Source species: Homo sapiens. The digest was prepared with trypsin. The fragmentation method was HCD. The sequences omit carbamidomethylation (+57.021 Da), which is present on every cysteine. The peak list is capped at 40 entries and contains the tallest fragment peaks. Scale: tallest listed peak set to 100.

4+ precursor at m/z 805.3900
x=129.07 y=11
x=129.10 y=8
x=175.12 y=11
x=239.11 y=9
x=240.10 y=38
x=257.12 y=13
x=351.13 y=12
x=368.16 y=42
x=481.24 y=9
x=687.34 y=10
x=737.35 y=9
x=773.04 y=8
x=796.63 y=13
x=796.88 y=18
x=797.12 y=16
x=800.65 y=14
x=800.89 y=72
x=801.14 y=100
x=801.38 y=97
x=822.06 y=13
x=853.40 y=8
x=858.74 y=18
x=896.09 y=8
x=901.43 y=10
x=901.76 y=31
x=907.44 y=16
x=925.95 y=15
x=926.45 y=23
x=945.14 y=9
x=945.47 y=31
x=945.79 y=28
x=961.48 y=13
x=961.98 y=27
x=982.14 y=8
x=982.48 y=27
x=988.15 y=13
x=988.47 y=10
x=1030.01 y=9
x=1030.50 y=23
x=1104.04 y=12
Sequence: QQQLEQEQFHAFEEMIRNQELEKER as its M+1 isotope, 75% or QQQLEQEQFHAFEEMIRN(+0.98)QELEKER, 5%
Peak assignments under the best match: 175.12 -> y1, 925.95 -> y14^2+, 961.48 -> y15^2+, 1030.01 -> y16^2+, 907.44 -> y21^3+, 945.14 -> y22^3+, 1030.50 -> y24^3+, 257.12 -> b2, 239.11 -> b2-H2O, 240.10 -> b2-NH3, 368.16 -> b3-NH3, 481.24 -> b4-NH3, 737.35 -> b6-H2O, 800.89 -> precursor-NH3^4+, 801.14 -> precursor-NH3^4+ M+1, 801.38 -> precursor-NH3^4+ M+2, 926.45 -> y14^2+ M+1, 945.47 -> y22^3+ M+1, 961.98 -> y15^2+ M+1